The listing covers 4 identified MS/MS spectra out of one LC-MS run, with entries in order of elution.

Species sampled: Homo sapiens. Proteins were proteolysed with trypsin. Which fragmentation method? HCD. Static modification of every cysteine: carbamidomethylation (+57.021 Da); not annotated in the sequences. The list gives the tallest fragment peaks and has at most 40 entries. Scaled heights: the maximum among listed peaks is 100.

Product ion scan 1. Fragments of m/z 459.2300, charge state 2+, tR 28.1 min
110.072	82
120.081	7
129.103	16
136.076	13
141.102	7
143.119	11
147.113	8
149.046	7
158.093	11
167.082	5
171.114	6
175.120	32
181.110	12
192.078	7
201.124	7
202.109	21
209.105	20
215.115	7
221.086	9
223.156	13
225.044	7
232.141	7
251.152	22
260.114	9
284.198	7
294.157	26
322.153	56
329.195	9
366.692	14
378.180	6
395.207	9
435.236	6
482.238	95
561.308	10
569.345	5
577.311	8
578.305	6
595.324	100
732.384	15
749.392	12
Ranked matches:
1. [Carbamyl]-AAHLSYGR, probability 90%
Theoretical neutral mass: 916.4515 Da
Protein: Vacuolar protein sorting-associated protein 33A (VPS33A, Q96AX1)
Order taken from the database: A1-A2
Fragment assignments:
110.072 imm H
136.076 imm Y
158.093 a2
175.120 y1
181.110 internal AH-CO
201.124 internal LS
209.105 internal AH
215.115 y2-NH3
223.156 internal HL-CO
232.141 y2
251.152 internal HL
366.692 y6++
378.180 y3-NH3
395.207 y3
482.238 y4
577.311 y5-H2O
595.324 y5
732.384 y6

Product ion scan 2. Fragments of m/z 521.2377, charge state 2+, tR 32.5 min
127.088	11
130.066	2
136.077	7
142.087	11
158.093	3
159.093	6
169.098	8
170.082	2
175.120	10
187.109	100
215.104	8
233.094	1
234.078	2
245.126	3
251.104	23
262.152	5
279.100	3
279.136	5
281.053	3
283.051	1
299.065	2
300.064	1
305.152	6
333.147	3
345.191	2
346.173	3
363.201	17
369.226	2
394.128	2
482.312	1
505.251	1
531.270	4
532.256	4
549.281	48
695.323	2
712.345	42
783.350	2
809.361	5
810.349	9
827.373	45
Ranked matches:
1. DVN[Deamidated]YWTSR, probability 99%
Theoretical neutral mass: 1040.4563 Da
Protein: Hepatitis A virus cellular receptor 2 (HAVCR2, Q8TDQ0)
Order taken from the database: D1-V2
Fragment assignments:
136.077 imm Y
158.093 y1-NH3
159.093 imm W
175.120 y1
187.109 a2
215.104 b2
245.126 y2-NH3
251.104 internal N[Deamidated]Y-CO
262.152 y2
279.100 internal N[Deamidated]Y
345.191 y3-H2O
346.173 y3-NH3
363.201 y3
531.270 y4-H2O
532.256 y4-NH3
549.281 y4
695.323 y5-NH3
712.345 y5
809.361 y6-H2O
810.349 y6-NH3
827.373 y6

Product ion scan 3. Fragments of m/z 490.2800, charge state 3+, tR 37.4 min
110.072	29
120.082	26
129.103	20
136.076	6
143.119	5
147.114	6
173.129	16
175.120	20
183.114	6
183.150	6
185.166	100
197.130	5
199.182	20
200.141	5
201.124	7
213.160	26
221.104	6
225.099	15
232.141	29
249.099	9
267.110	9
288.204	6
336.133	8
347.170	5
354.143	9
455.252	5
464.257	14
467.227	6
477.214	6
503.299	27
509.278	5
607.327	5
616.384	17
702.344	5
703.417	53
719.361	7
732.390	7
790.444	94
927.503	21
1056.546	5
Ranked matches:
1. IVLSEHSSLTNLR, probability 99%
Theoretical neutral mass: 1467.8045 Da
Protein: Cytosolic carboxypeptidase-like protein 5 (AGBL5, Q8NDL9)
Order taken from the database: I1-V2, L3-S4, T10-N11
Fragment assignments:
110.072 imm H
173.129 internal LS-CO
175.120 y1
183.114 internal LS-H2O
185.166 a2
201.124 internal LS
213.160 b2
225.099 internal HS
249.099 internal EH-H2O
267.110 internal EH
288.204 y2
336.133 internal SEH-H2O
354.143 internal SEH
455.252 y8-H2O++
464.257 y8++
467.227 internal LSEH
503.299 y4
616.384 y5
703.417 y6
790.444 y7
927.503 y8
1056.546 y9

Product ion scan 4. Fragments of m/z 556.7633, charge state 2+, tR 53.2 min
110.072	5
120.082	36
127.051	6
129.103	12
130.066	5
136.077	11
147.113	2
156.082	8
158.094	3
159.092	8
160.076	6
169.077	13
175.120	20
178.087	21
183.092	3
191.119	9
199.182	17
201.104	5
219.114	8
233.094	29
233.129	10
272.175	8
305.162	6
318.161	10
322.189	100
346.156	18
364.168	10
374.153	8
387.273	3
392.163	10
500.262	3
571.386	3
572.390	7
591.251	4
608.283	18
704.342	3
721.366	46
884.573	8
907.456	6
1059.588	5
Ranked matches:
1. [Acetyl]-YWLNGDFR, probability 99%
Theoretical neutral mass: 1111.5087 Da
Protein: Hepatitis A virus cellular receptor 2 (HAVCR2, Q8TDQ0)
Order taken from the database: N4-D6
Fragment assignments:
120.082 imm F
136.077 imm Y
158.094 y1-NH3
159.092 imm W
175.120 y1
178.087 a1
305.162 y2-NH3
322.189 y2
364.168 a2
374.153 b2-H2O
392.163 b2
591.251 y5-NH3
608.283 y5
704.342 y6-NH3
721.366 y6
907.456 y7